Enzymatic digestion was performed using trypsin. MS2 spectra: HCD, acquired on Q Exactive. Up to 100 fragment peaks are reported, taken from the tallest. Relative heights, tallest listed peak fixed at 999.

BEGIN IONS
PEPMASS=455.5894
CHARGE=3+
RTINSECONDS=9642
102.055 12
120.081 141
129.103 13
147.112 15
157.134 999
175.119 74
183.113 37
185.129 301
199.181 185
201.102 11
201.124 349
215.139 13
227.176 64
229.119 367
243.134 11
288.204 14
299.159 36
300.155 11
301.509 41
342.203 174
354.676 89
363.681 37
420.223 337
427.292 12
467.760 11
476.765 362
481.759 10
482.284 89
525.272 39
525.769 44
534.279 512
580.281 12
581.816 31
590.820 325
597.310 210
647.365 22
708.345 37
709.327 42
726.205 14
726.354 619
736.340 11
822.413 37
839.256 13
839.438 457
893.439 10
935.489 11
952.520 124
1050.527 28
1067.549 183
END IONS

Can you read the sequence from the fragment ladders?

Precursor m/z 455.5894, charge 3+, neutral mass 1363.746 Da.

y ions, from the C-terminus, starting at water plus a proton (19.018):
y1 175.119: +156.101 = R
y2 288.204: +113.085 = L/I
y3 482.284: +194.080 = H(+57.02)
y4 597.310: +115.026 = D
y5 726.354: +129.044 = E
y6 839.438: +113.084 = L/I
y7 952.520: +113.082 = L/I
y8 1067.549: +115.029 = D
From the last y ion up to MH+: 297.20 = an open gap

Combined: (297.20 Da)DLLEDH[Carbamidomethyl]LR. These steps give only the mass of each gap. Leu and Ile weigh the same, so both are written L.

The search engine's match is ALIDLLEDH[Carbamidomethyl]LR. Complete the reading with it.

ALI accounts for the 297.20 gap (calc. 297.205).
Peptide mass: 1363.746 Da (calculated).

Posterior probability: 90%
Marked peaks: 175.119 = y1, 288.204 = y2, 482.284 = y3, 597.310 = y4, 299.159 = y4^2, 726.354 = y5, 363.681 = y5^2, 839.438 = y6, 420.223 = y6^2, 952.520 = y7, 476.765 = y7^2, 1067.549 = y8, 534.279 = y8^2, 590.820 = y9^2, 647.365 = y10^2, 185.129 = b2, 580.281 = y4-17, 708.345 = y5-18, 709.327 = y5-17, 354.676 = y5-18^2, 822.413 = y6-17, 935.489 = y7-17, 467.760 = y7-18^2, 1050.527 = y8-17, 525.272 = y8-18^2, 525.769 = y8-17^2, 581.816 = y9-18^2, 157.134 = a2, 199.181 = internal LI-28, 201.124 = internal ID-28, 215.139 = internal LE-28, 227.176 = internal LI, 229.119 = internal ID, 243.134 = internal LE, 342.203 = internal LID, 102.055 = E immonium